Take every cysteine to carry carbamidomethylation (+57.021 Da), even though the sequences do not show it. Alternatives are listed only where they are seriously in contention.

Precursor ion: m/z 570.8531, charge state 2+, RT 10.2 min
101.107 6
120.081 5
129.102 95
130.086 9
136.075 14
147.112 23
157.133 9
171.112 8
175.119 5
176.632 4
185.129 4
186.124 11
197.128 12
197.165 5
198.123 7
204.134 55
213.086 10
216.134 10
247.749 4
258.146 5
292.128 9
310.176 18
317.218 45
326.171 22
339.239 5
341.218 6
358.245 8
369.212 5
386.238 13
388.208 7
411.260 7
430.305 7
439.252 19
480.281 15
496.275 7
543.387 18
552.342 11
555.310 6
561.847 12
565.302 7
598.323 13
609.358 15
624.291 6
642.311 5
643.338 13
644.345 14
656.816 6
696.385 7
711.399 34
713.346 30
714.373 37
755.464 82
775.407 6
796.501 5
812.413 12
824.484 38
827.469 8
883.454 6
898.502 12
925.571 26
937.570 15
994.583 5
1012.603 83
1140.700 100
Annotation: y1 +K (147.112), y2 +G (204.134), y3 +L (317.218), y4 +I (430.305), y5 +L (543.387), y7 +PD (755.464), y9 +GL (925.571), y10 +S (1012.603), b2 +KS (216.134), b4 +GL (386.238), b6 +PD (598.323), b7 +L (711.399), b8 +I (824.484), b9 +L (937.570), b10 +G (994.583), y1-H2O (129.102), y1-NH3 (130.086), y2-H2O (186.124), b2-H2O (198.123), b4-NH3 (369.212), a1 (101.107), a4 (358.245), precursor-H2O++ (561.847), precursor (1140.700), int(GL) (171.112), int(PD) (213.086), int(SGL) (258.146), int(LPD) (326.171), int(LPDL) (439.252), int(PDLIL) (552.342), int(PDLILG) (609.358)
ID: KSGLPDLILGK
Conf.: almost certain, 99%
PTMs: none
Elemental formula: C52H93N13O15
Theoretical neutral mass: 1139.6914 Da
Precursor error: +0.2 ppm
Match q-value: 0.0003
Observed mass: 1139.692 Da
Order taken from the database: G3-L4, P5-D6

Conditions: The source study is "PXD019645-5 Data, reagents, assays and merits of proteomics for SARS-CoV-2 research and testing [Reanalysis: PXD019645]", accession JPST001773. Deep-scale proteomes of cell line models used in SARS-CoV-2 research (Calu-3, Caco-2, ACE2-transfected A549, Vero E6) and proteome changes upon viral infection of Vero E6 cells, reanalysed here. The peptides result from digestion with trypsin. Acquired on Orbitrap Fusion Lumos.